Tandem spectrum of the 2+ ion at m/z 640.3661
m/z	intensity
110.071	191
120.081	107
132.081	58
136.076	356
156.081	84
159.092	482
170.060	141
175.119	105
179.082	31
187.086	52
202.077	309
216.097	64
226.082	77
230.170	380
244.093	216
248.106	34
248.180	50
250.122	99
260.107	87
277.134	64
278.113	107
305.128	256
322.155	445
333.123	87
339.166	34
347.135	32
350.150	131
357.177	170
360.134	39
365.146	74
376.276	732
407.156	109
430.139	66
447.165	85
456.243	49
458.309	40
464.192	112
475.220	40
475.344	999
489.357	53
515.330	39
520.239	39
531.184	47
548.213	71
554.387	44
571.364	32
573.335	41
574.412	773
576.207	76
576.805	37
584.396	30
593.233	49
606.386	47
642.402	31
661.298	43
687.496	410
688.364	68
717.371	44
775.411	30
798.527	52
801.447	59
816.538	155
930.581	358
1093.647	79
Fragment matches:
376.276,y1
475.344,y2
574.412,y3
687.496,y4
816.538,y5
930.581,y6
1093.647,y7
350.150,b2
464.192,b3
593.233,b4
798.527,y5-H2O
447.165,b3-NH3
576.207,b4-NH3
322.155,a2
216.097,internal NE-CO
226.082,internal NE-H2O
244.093,internal NE
278.113,internal YN
339.166,internal NEL-H2O
357.177,internal NEL
407.156,internal YNE
456.243,internal NELV
520.239,internal YNEL
136.076,imm(Y)
159.092,imm(W)
230.170,tag ion
Leading candidate: WYNELVVK[+229.1629] (0.99)
Modifications: a TMT 6/10/11-plex tag on K8; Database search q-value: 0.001; Order taken from the database: none

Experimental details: Source organism: Chryseobacterium sp. P567. Conditions of this sample: strain: WX1; material: cells; time: 24 h; medium: doxycycline degradation medium. Protein digestion was performed with trypsin. MS2 spectra: HCD, acquired on Orbitrap Exploris 480.